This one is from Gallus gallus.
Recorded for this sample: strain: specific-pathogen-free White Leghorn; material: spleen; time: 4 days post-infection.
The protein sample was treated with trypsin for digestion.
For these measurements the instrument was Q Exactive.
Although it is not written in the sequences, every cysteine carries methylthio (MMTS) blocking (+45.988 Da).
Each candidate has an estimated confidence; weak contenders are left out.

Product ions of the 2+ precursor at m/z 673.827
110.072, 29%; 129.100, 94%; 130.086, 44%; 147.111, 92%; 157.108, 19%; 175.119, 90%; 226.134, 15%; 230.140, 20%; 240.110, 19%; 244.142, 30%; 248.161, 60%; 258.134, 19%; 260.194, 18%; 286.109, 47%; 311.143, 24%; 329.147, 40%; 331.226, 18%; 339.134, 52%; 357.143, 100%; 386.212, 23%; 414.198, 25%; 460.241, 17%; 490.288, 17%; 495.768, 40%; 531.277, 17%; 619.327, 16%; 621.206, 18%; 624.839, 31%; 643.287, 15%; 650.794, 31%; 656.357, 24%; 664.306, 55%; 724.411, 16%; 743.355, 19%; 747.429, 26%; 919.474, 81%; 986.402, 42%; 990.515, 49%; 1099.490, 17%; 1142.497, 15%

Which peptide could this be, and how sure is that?
(-17.03)-QSSAAGDKEELTK
Posterior probability: 99%

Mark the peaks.
- b4, 357.143
- y1, 147.111
- y8, 919.474
- y2, 248.161
- b4-18, 339.134
- y9, 990.515
- y1-17, 130.086
- b10, 986.402
- y9^2, 495.768
- a4, 329.147
- y6, 747.429
- y8^2, 460.241
- b11, 1099.490
- y4, 490.288
- y10^2, 531.277
- y5, 619.327

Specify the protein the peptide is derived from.
SRP receptor alpha subunit (SRPRA, A0A8V0ZYL0), residues 195 to 207; it is shared, with other genes numbering 1.